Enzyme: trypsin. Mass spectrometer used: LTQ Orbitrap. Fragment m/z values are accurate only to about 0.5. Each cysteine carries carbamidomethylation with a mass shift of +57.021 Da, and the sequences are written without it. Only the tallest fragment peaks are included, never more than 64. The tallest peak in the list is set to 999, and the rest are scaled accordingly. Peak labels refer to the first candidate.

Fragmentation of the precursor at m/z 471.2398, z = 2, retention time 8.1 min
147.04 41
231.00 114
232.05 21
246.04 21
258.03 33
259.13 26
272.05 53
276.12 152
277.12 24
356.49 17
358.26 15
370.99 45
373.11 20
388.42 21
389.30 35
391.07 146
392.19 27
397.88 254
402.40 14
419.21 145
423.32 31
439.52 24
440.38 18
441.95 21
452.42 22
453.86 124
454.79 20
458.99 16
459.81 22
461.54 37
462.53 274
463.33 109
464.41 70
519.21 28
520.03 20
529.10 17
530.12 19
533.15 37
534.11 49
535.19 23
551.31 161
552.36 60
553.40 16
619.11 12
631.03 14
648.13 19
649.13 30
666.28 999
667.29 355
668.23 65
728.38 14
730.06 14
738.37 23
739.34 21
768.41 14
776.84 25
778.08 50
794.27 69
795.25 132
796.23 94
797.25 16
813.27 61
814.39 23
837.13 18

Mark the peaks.
147.04 → y1 +K
423.32 → y3 +FE
551.31 → y4 +Q
666.28 → y5 +D
794.27 → y6 +K
397.88 → y6++
391.07 → b3 +FKD
519.21 → b4 +Q
795.25 → b6 +FE
533.15 → y4-H2O
373.11 → b3-H2O
276.12 → y2 or b2
462.53 → precursor-H2O++
392.19 → b3 iso1
552.36 → y4 iso1
667.29 → y5 iso1

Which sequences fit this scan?
1. FKDQFEK, very strong

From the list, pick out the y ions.
y1, y3, y4, y5 and y6.

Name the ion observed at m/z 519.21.
m/z: 519.21 | Ion: b4 | Description: the first 4 residues (FKDQ), charge 1+

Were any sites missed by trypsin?
1, after K2.

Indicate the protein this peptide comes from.
Dihydrolipoyllysine-residue succinyltransferase component of 2-oxoglutarate dehydrogenase complex (C0Q88_20115, A0A2N4TM17, Ralstonia pickettii), residues 235 to 241 (other genes whose proteins hold it: 2).